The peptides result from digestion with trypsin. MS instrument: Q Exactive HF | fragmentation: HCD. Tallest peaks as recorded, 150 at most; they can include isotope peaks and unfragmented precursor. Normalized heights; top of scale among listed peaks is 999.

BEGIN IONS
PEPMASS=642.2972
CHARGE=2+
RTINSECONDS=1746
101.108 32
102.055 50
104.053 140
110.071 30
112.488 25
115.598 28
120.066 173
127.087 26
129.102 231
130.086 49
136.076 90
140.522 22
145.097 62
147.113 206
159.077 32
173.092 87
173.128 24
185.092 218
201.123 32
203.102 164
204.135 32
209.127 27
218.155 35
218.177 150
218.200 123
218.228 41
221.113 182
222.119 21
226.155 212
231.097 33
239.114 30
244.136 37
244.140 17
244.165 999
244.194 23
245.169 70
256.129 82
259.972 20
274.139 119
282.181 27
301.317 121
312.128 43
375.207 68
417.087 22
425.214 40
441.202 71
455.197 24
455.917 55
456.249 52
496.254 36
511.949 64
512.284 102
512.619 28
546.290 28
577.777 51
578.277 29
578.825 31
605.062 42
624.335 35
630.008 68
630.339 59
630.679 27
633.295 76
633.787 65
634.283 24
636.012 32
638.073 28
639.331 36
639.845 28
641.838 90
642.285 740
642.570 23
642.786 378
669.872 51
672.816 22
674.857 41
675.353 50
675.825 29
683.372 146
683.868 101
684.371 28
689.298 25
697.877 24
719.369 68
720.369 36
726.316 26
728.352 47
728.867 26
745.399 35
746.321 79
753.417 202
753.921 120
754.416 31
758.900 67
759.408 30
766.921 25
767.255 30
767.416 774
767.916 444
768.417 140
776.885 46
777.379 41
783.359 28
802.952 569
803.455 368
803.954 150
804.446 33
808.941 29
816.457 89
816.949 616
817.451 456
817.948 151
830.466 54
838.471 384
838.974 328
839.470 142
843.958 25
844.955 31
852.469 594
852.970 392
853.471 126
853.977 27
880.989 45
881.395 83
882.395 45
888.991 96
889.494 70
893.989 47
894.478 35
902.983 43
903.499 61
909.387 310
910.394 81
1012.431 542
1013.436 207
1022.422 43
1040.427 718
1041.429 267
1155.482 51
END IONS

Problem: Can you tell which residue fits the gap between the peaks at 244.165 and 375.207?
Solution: For a gap of 131.042, the match is methionine (M), with residue mass 131.040.

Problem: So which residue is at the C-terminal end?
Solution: Residue: lysine (K).

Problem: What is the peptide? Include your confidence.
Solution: ESQRGMGYMPK - 99%

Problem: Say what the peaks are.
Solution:
- y1, 147.113
- y2, 244.165
- y3, 375.207
- y7, 783.359
- y10 2+, 577.777
- b6, 689.298
- b7, 746.321
- b8, 909.387
- b8 2+, 455.197
- b9, 1040.427
- y1-H2O, 129.102
- y1-NH3, 130.086
- y2-H2O, 226.155
- b9-H2O, 1022.422
- a1, 102.055
- a8, 881.395
- a9, 1012.431
- precursor-H2O 2+, 633.295
- precursor-NH3 2+, 633.787
- Imm-K, 101.108
- Imm-M, 104.053
- Imm-Y, 136.076
- y2 13C, 245.169
- y10 2+ 13C, 578.277
- precursor-NH3 2+ 13C, 634.283
- a8 13C, 882.395
- b8 13C, 910.394
- a9 13C, 1013.436
- b9 13C, 1041.429